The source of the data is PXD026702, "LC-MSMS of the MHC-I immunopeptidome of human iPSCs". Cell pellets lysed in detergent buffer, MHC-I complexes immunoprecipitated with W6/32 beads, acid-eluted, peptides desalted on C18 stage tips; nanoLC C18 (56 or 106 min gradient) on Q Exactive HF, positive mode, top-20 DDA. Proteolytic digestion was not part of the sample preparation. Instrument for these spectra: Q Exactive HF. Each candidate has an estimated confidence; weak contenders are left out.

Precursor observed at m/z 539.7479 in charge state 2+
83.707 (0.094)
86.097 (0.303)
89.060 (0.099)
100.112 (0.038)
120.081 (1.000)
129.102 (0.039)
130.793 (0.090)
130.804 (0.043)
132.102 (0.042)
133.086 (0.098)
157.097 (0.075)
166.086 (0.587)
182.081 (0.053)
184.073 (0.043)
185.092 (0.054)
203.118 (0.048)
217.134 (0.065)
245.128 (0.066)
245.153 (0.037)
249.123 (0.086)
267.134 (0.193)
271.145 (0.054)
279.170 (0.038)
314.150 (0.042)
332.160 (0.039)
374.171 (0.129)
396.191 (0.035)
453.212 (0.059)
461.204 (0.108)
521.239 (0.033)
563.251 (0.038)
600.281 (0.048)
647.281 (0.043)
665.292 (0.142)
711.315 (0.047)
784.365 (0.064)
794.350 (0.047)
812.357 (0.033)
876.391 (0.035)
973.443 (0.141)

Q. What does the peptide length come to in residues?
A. Residue count: 9.

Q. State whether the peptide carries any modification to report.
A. No.

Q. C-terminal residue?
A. That is phenylalanine (F).

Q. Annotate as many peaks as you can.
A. 166.086 (y1 +F), 267.134 (y2 +T), 185.092 (b2 +SP), 332.160 (b3 +F), 461.204 (b4 +E), 665.292 (b6 +FG), 812.357 (b7 +F), 249.123 (y2-H2O), 396.191 (y3-H2O), 453.212 (y4-H2O), 600.281 (y5-H2O), 876.391 (y7-H2O), 973.443 (y8-H2O), 314.150 (b3-H2O), 647.281 (b6-H2O), 794.350 (b7-H2O), 157.097 (a2), 784.365 (a7), 217.134 (PF-CO internal), 245.128 (PF internal), 374.171 (PFE internal), 521.239 (PFEF internal), 120.081 (immonium F)

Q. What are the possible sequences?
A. {"SPFEFGFTF": 0.99}